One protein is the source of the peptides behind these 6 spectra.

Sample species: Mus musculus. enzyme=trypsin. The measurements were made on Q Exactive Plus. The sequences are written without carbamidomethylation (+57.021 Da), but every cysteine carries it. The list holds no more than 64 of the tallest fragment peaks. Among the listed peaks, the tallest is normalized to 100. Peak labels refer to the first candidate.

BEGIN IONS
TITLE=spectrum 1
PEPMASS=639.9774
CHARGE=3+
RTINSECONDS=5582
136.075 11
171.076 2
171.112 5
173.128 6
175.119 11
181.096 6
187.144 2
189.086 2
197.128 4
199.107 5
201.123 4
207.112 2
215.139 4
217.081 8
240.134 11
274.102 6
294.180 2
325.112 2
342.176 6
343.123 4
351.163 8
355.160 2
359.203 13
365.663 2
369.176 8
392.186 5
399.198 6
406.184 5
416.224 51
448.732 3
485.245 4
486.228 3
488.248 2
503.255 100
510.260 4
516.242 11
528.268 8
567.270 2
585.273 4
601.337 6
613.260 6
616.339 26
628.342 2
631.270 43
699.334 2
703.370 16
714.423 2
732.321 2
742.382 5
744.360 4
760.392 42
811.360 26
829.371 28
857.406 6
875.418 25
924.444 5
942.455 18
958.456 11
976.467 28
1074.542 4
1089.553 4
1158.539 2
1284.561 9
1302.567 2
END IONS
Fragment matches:
mz,ion
171.112,internal PT-CO
173.128,internal SL-CO
175.119,y1
181.096,internal PT-H2O
187.144,internal TI-CO
189.086,internal TD-CO
197.128,internal TI-H2O
199.107,internal PT
201.123,internal SL
215.139,internal TI
217.081,internal TD
240.134,b2
274.102,internal TDG
342.176,y3-NH3
351.163,b3-H2O
359.203,y3
369.176,b3
399.198,y4-NH3
406.184,b7-H2O++
416.224,y4
485.245,y5-H2O
486.228,y5-NH3
488.248,a4
503.255,y5
516.242,b4
528.268,internal PTITD
613.260,b5-H2O
616.339,y6
631.270,b5
699.334,b13-H2O++
703.370,y7
742.382,y8-H2O
760.392,y8
811.360,b7-H2O
829.371,b7
857.406,y9-H2O
875.418,y9
924.444,b8-H2O
942.455,b8
958.456,y10-H2O
976.467,y10
1089.553,y11
1284.561,b12-H2O
Peptide: (-17.03)-QKEFDPTITDGSLSGPSR
Estimated probability: 99%

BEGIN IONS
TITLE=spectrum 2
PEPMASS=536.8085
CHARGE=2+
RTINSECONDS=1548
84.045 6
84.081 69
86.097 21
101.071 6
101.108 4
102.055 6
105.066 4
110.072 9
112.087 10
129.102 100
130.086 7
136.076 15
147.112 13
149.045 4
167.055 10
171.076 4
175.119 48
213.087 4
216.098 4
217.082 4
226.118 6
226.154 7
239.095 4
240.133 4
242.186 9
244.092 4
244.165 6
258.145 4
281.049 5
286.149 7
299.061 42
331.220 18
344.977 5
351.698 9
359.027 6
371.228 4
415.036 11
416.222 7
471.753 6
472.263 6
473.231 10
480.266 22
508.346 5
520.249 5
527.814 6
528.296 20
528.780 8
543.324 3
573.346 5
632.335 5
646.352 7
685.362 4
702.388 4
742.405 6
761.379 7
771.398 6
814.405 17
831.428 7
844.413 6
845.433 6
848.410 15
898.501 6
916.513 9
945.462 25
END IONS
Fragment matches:
mz,ion
84.045,imm E-H2O
84.081,imm K-NH3
86.097,imm L/I
101.108,imm K
102.055,imm E
112.087,imm R-NH3
175.119,y1
242.186,b2
331.220,y2
351.698,y5++
371.228,b3
416.222,y6++
471.753,y7-NH3++
480.266,y7++
528.296,parent-NH3++
573.346,y4
685.362,y5-NH3
702.388,y5
814.405,y6-NH3
831.428,y6
898.501,b7
Peptide: LKEEIERR
Estimated probability: 99%

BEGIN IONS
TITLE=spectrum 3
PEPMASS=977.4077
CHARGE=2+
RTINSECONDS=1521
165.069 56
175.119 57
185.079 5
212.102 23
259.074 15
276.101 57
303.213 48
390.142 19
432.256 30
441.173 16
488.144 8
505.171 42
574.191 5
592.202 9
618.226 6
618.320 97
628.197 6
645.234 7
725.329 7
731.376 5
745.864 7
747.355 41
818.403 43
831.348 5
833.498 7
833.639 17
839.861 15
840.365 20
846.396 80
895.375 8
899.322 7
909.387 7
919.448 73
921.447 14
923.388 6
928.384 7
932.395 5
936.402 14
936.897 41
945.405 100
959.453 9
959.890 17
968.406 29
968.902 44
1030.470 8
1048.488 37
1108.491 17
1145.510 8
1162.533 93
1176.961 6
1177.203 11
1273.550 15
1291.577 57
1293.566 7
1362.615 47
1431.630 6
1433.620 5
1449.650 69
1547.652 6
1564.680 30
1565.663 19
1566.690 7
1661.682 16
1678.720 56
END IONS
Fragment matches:
mz,ion
175.119,y1
212.102,b2-CH4SO
259.074,b2-NH3
276.101,b2
303.213,y2
390.142,b3
432.256,y3
441.173,b4-CH4SO
488.144,b4-NH3
505.171,b4
574.191,b5-H2O
592.202,b5
618.320,y5
645.234,b6-H2O
725.329,y13++
747.355,y6
818.403,y7
831.348,y15-NH3++
839.861,y15++
840.365,y15++ isotope
895.375,y16-NH3++
919.448,y8
945.405,parent-CH4SO++
968.406,parent-H2O++
968.902,parent-NH3++
1030.470,y9-H2O
1048.488,y9
1145.510,y10-NH3
1162.533,y10
1291.577,y11
1362.615,y12
1431.630,y13-H2O
1449.650,y13
1547.652,y14-NH3
1564.680,y14
1661.682,y15-NH3
1678.720,y15
Peptide: M(+15.99)QNDSAENETAEGEEKR
Estimated probability: 99%

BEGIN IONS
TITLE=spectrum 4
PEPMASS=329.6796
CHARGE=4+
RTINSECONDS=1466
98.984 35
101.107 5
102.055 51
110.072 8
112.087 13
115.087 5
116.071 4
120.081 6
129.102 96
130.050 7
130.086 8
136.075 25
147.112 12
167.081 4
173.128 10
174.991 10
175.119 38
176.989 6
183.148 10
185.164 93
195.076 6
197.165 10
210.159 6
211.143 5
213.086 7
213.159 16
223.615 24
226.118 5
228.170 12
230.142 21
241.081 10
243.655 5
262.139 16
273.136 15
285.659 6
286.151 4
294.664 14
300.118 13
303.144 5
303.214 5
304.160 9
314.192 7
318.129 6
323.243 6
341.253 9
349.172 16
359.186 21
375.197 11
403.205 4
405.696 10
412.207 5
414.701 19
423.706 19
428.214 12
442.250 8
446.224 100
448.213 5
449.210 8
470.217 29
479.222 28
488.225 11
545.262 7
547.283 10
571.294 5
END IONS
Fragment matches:
mz,ion
101.107,a1
102.055,imm E
112.087,imm R-NH3
175.119,y1
210.159,b2-H2O
211.143,b2-NH3
228.170,b2
230.142,y3++
285.659,y4-H2O++
286.151,y4-NH3++
294.664,y4++
314.192,y2-NH3
323.243,b3-H2O
341.253,b3
359.186,y5++
414.701,y6-H2O++
423.706,y6++
442.250,y3-NH3
479.222,y7-H2O++
488.225,y7++
571.294,b9++
Peptide: KVLEEEEQRR
Estimated probability: 99%

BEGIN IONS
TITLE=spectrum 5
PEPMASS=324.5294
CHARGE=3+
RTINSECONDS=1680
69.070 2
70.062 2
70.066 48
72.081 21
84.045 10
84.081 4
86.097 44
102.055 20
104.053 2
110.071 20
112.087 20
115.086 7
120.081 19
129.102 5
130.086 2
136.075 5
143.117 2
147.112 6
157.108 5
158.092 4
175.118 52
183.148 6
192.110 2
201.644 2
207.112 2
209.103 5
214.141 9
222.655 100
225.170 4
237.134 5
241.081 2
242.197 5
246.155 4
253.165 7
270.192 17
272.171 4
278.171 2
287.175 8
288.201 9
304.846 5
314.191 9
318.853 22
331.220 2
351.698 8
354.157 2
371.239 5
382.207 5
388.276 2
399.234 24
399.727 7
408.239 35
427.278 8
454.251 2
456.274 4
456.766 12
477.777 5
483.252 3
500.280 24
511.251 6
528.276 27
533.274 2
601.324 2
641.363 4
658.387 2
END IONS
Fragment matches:
mz,ion
84.045,imm E-H2O
86.097,imm L/I
102.055,imm E
112.087,imm R-NH3
157.108,y1-H2O
158.092,y1-NH3
175.118,y1
214.141,y3-NH3++
222.655,y3++
242.197,a2
253.165,b2-NH3
270.192,b2
278.171,y4-H2O++
287.175,y4++
314.191,y2-NH3
318.853,parent-NH3+++
331.220,y2
351.698,y5++
371.239,a3
382.207,b3-NH3
399.234,b3
399.727,y6-NH3++
408.239,y6++
427.278,y3-NH3
500.280,a4
511.251,b4-NH3
528.276,b4
641.363,b5
Peptide: RLEELRR
Estimated probability: 99%

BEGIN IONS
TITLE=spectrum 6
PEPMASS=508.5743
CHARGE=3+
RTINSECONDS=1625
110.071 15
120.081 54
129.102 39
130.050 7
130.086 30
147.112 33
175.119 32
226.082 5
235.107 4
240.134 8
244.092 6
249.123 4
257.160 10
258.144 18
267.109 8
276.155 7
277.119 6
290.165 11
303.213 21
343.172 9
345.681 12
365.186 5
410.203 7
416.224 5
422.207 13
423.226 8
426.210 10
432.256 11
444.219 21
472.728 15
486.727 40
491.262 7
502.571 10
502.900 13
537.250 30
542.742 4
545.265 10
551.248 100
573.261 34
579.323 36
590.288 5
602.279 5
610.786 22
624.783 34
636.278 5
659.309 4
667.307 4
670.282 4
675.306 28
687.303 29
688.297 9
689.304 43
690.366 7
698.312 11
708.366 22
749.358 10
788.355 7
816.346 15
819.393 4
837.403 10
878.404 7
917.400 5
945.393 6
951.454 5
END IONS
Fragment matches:
mz,ion
120.081,imm F
129.102,y1-H2O
130.086,y1-NH3
147.112,y1
226.082,internal EN-H2O
244.092,internal EN
249.123,internal EF-CO
258.144,y2-H2O
276.155,y2
277.119,internal EF
343.172,internal RGE
365.186,b6++
422.207,b7++
423.226,y3
444.219,internal RGET
486.727,b8++
502.571,parent-H2O+++
502.900,parent-NH3+++
551.248,b9++
624.783,b10++
675.306,y11-H2O++
689.304,b11++
Peptide: RRGETENEEFEK
Estimated probability: 99%

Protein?
Caldesmon 1 (Cald1, E9QA15).

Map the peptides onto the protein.
QKEFDPTITDGSLSGPSR (118-135), MQNDSAENETAEGEEKR (137-153), RLEELRR (511-517), RRGETENEEFEK (518-529), KVLEEEEQRR (553-562), LKEEIERR (580-587).

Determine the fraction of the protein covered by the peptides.
covered=72; length=768 residues; coverage=9%